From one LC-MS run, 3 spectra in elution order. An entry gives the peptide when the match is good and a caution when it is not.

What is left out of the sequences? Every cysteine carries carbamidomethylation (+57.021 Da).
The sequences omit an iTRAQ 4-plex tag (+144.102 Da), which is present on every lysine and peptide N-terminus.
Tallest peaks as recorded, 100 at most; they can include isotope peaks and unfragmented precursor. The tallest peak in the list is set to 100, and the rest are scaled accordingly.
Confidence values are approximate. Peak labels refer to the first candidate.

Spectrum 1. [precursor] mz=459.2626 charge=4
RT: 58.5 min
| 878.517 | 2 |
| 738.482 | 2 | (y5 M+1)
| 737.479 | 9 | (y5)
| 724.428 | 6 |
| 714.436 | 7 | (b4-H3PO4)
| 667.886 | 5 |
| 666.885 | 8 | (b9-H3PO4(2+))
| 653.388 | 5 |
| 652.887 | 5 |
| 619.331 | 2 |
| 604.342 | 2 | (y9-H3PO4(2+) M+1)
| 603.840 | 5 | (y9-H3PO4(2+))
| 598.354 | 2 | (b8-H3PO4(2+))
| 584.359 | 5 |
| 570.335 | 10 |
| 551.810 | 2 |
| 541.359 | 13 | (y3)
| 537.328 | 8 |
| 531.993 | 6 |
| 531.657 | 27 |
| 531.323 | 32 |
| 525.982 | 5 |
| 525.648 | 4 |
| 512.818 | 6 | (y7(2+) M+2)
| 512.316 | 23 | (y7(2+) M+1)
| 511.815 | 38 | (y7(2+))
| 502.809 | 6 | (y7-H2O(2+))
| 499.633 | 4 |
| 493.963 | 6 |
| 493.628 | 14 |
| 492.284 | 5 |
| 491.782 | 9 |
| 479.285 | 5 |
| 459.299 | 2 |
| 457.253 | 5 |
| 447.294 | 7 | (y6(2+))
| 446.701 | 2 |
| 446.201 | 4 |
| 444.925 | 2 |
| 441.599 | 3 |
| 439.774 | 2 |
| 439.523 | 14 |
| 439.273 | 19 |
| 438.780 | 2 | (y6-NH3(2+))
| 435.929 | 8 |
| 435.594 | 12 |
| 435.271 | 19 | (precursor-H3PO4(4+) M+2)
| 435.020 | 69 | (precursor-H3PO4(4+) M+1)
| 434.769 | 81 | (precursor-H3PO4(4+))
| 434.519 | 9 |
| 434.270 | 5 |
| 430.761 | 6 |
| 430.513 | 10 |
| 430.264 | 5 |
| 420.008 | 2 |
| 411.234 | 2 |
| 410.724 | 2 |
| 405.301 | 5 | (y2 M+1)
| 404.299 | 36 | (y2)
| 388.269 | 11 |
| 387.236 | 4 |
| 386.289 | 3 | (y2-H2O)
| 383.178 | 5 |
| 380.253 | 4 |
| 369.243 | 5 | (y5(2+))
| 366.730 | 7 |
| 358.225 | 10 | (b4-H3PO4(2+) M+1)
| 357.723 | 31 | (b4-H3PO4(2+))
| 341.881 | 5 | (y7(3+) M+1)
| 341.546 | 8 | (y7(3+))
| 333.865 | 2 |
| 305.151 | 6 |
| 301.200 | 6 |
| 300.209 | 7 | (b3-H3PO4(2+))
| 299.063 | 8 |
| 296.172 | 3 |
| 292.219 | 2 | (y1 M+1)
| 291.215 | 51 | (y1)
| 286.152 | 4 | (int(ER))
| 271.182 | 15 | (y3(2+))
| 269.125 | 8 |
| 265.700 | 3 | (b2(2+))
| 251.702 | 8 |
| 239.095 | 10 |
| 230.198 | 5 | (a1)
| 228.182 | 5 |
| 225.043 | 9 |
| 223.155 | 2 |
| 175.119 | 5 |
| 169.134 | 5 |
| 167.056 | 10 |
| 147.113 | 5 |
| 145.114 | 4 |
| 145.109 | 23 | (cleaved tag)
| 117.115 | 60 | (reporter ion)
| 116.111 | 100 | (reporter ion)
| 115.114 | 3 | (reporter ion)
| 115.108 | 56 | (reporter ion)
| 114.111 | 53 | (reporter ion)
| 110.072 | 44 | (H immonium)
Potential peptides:
1. LKS(+79.97)DERPVHIK: 99%
Mods: phosphorylation on S3 | Chemical formula: C70[13C]9H137N21[15N]3O23P | Observed mass: 1833.021 Da

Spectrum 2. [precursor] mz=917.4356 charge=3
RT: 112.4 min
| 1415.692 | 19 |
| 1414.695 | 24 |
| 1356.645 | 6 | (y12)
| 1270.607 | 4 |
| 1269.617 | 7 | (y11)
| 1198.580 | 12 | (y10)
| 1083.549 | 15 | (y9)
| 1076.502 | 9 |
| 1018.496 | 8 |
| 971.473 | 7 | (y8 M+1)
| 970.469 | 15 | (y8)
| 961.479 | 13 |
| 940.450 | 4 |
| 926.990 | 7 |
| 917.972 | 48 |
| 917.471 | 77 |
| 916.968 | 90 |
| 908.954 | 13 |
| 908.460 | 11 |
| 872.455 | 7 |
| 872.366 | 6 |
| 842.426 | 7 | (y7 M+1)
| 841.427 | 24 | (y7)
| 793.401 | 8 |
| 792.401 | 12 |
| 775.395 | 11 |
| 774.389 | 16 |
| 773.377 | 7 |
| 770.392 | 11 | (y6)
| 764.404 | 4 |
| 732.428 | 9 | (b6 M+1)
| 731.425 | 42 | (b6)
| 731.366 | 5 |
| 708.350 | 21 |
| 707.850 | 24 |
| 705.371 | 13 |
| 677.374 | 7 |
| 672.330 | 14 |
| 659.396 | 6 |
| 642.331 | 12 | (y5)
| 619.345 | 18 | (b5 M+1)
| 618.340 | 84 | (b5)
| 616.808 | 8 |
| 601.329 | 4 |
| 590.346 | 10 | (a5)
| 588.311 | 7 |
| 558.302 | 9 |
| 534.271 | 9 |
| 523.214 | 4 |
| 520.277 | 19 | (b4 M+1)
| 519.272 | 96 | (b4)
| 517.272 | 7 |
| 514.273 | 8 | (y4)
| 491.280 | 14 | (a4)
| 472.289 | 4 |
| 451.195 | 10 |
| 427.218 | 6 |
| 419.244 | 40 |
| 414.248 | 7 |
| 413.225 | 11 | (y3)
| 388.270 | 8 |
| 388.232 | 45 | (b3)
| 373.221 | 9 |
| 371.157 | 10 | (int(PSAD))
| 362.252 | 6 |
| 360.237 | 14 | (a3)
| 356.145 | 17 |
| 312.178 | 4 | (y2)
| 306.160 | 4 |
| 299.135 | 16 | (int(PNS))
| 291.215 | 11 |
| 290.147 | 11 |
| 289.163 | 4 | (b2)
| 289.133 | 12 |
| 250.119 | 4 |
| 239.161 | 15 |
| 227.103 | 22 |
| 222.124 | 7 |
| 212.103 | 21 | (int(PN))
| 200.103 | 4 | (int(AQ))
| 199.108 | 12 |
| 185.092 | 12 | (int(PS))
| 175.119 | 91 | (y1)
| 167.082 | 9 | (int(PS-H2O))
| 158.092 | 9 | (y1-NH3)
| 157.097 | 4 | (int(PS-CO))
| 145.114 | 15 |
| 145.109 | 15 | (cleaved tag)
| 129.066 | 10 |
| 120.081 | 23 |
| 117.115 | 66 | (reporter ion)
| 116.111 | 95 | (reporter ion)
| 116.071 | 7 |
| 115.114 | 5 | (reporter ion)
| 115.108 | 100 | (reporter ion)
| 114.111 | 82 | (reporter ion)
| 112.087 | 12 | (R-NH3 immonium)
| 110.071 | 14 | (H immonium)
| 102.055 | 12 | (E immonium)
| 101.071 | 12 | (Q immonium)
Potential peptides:
1. GSVMVLPNSST(+79.97)PSADLEAQQTTHR: 70%
2. GSVMVLPNS(+79.97)STPSADLEAQQTTHR: 15%
3. GSVMVLPNSS(+79.97)TPSADLEAQQTTHR: 10%
The fragments leave the site open.
Observed mass: 2749.285 Da

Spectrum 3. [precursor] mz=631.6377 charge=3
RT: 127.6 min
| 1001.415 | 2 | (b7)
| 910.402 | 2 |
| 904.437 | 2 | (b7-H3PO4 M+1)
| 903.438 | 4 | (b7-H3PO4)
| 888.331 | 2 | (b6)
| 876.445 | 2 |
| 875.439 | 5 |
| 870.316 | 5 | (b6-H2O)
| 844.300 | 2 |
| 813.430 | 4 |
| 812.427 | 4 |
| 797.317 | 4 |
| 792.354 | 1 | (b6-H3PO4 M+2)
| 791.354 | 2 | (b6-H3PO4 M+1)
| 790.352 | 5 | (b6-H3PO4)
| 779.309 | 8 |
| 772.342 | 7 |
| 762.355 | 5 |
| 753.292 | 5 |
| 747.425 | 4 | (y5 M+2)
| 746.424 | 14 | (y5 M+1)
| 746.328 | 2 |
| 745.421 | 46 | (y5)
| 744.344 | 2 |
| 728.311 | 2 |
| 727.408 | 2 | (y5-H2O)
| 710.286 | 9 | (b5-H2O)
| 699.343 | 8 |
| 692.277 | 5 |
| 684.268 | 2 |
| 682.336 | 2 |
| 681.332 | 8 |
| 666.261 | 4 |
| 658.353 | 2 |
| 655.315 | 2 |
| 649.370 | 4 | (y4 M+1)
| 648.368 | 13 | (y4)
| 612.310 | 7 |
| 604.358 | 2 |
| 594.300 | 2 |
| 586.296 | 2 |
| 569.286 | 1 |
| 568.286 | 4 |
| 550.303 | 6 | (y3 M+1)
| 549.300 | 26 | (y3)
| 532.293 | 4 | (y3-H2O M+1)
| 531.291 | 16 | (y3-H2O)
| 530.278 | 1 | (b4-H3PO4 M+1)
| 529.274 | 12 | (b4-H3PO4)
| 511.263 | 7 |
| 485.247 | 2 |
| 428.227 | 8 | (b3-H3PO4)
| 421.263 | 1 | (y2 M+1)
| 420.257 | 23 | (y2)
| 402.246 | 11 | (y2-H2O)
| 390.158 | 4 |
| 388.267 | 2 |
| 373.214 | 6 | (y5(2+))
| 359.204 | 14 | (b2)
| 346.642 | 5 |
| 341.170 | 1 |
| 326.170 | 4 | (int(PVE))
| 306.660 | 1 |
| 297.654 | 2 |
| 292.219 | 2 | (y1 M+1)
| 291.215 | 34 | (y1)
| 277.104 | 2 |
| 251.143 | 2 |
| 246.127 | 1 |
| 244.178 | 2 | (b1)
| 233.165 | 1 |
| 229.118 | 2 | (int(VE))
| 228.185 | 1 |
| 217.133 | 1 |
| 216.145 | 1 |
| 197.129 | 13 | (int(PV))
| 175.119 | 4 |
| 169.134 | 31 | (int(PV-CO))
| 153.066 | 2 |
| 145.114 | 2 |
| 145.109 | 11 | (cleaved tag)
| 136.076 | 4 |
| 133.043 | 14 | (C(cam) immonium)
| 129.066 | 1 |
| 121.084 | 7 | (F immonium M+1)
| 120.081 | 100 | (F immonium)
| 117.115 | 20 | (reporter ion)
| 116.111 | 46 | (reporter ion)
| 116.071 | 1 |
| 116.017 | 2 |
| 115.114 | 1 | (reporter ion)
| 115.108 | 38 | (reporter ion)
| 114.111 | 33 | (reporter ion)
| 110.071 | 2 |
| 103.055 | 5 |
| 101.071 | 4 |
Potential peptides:
1. VDS(+79.97)TTCLFPVEEK: 90%
2. VDST(+79.97)TCLFPVEEK: 5%
The fragments leave the site open.
Mods: phosphorylation on S3 | Chemical formula: C74[13C]6H130N17[15N]2O29PS | Observed mass: 1891.891 Da

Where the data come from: Sample organism: Mus musculus. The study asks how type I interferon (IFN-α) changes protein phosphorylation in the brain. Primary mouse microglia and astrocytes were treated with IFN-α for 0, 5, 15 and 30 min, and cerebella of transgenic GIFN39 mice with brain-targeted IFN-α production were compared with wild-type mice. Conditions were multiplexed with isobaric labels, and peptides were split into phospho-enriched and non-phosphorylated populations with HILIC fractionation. Sample details: material: primary astrocytes; extract: singly phosphorylated peptides; fraction: 2. The protease here was trypsin. Recorded on Q Exactive.